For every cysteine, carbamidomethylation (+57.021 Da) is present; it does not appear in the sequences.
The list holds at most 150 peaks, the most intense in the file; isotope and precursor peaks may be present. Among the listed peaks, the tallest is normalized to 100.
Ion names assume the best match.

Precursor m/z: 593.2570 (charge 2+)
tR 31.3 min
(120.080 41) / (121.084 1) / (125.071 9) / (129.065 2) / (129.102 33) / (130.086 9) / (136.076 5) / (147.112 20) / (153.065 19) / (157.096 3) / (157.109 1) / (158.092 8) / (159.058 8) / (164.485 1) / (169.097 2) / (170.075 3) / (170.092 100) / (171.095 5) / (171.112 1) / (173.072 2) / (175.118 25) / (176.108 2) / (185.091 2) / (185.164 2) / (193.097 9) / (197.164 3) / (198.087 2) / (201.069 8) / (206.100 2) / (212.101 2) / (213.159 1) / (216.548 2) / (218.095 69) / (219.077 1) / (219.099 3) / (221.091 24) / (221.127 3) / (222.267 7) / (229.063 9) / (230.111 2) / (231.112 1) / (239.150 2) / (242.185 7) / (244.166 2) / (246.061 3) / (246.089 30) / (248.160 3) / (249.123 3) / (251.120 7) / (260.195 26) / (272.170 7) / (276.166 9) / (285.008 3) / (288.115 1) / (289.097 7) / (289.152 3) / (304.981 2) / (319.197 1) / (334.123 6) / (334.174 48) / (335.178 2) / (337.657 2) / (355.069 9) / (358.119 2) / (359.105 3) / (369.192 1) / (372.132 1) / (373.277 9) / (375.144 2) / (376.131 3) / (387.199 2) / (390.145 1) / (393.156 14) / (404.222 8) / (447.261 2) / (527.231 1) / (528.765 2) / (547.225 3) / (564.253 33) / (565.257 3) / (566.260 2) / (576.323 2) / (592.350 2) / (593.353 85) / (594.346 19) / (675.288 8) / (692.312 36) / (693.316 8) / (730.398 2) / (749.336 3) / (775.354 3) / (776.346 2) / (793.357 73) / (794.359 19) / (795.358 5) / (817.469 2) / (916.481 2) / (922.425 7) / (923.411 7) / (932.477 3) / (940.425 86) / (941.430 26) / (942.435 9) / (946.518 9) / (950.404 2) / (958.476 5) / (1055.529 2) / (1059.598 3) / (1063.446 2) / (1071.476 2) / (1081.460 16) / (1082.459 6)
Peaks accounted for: 120.08 = F immonium, 121.08 = F immonium M+1, 157.11 = y1-H2O, 158.09 = y1-NH3, 175.12 = y1, 212.10 = int(TQ-H2O), 218.10 = a2, 219.10 = a2 M+1, 221.13 = int(FT-CO), 229.06 = b2-NH3, 230.11 = int(TQ), 231.11 = int(FT-H2O), 246.09 = b2, 249.12 = int(FT), 276.17 = y2, 289.10 = int(QC), 337.66 = y5-H2O^2, 372.13 = int(TQC-H2O), 375.14 = b3-H2O, 376.13 = b3-NH3, 387.20 = y3-NH3, 390.15 = int(TQC), 393.16 = b3, 404.22 = y3, 527.23 = y8-H2O^2, 547.23 = y4-NH3, 564.25 = y4, 565.26 = y4 M+1, 566.26 = y4 M+2, 675.29 = y5-NH3, 692.31 = y5, 693.32 = y5 M+1, 775.35 = y6-H2O, 793.36 = y6, 794.36 = y6 M+1, 795.36 = y6 M+2, 940.43 = y7, 941.43 = y7 M+1, 942.44 = y7 M+2
ID: NMFTQCQTR
Match probability: 0.99
PTMs: only the fixed ones
Bond coverage: 7 of 8
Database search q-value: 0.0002
Source protein: Phosphatidylinositide phosphatase SAC2 (Inpp5f, Q8CDA1)
Species: Mus musculus
Order taken from the database: N1-M2

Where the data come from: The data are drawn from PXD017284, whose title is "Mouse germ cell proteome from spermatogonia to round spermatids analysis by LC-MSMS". Source organism: Mus musculus. Conditions of this sample: material: male germ cells; fraction: fraction 4. Peptides were generated by digestion with trypsin. Setup: Q Exactive HF, HCD.